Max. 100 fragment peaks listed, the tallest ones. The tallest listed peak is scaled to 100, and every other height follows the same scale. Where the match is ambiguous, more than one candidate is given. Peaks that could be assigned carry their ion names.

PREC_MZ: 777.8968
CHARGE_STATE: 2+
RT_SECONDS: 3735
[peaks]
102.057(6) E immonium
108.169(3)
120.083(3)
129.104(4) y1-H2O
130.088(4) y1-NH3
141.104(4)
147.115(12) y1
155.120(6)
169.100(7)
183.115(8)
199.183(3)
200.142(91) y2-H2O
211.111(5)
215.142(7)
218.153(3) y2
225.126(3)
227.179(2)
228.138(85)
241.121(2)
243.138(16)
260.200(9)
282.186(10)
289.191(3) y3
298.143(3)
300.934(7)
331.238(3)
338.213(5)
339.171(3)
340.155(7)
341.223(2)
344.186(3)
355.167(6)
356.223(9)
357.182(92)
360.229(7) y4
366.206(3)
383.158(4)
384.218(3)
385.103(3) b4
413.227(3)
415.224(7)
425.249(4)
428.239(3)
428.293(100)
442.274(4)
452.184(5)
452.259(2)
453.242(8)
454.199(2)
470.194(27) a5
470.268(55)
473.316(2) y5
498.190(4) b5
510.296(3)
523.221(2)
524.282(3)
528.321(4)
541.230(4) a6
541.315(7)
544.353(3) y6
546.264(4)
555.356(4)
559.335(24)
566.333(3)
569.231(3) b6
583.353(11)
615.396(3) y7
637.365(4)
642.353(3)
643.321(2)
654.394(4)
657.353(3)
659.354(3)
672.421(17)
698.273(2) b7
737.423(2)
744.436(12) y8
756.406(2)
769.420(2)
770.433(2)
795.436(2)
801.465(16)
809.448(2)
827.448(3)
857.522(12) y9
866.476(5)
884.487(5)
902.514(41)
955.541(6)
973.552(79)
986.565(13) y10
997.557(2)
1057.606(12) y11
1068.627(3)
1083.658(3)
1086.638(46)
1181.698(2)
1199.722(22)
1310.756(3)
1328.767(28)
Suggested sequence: DGN(-nh3)DLAEIEAAIAAAK (confidence 35%); alternatively other (confidence 65%)
Neutral mass: 1553.779 Da

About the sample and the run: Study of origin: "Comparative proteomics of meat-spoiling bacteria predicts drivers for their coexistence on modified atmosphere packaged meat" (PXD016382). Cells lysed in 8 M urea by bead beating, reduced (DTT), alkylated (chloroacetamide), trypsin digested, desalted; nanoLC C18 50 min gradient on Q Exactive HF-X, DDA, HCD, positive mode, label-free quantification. The enzyme used for digestion was trypsin. Fragmentation: HCD; instrument: Q Exactive HF-X.